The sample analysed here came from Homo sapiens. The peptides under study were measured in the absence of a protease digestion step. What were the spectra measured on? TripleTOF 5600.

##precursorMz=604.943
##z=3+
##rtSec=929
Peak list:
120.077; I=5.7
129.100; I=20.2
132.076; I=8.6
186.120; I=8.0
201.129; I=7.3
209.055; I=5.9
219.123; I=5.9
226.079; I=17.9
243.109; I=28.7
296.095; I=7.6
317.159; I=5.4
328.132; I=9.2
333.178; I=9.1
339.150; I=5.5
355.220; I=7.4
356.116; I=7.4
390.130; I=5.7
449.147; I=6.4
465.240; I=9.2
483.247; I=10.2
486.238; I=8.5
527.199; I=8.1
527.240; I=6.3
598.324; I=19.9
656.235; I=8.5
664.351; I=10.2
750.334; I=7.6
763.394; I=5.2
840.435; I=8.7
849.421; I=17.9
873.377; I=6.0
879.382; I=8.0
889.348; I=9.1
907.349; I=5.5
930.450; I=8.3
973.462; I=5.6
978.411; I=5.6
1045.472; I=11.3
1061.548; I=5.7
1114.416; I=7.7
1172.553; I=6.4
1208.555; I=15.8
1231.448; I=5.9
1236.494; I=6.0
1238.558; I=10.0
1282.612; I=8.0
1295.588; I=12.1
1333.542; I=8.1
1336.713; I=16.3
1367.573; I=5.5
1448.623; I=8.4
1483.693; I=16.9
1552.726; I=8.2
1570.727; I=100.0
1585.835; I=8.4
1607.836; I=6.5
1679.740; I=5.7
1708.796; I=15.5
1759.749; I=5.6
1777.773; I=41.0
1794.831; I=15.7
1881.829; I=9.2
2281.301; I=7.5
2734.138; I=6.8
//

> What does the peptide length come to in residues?
Its length is 15 residues.

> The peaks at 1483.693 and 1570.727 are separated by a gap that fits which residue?
The two peaks differ by 87.034; this matches serine (S), residue mass 87.032.

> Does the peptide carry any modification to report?
Negative.

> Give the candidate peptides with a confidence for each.
NQSFQYDHEAFLGKE - high, 99%

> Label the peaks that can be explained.
  226.079 b2-NH3+
  243.109 b2+
  333.178 y3+
  664.351 y6+
  750.334 b6-H2O+
  930.450 y8+
  1045.472 y9+
  1208.555 y10+
  1367.573 b11+
  1483.693 y12+
  1552.726 y13-H2O+
  1570.727 y13+

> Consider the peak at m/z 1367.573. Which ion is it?
The peak at m/z 1367.573 is the ion b11+, which here means the first 11 residues (NQSFQYDHEAF), charge 1+.

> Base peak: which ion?
The ion observed at m/z 1570.727 is y13+. It represents the last 13 residues (SFQYDHEAFLGKE), charge 1+.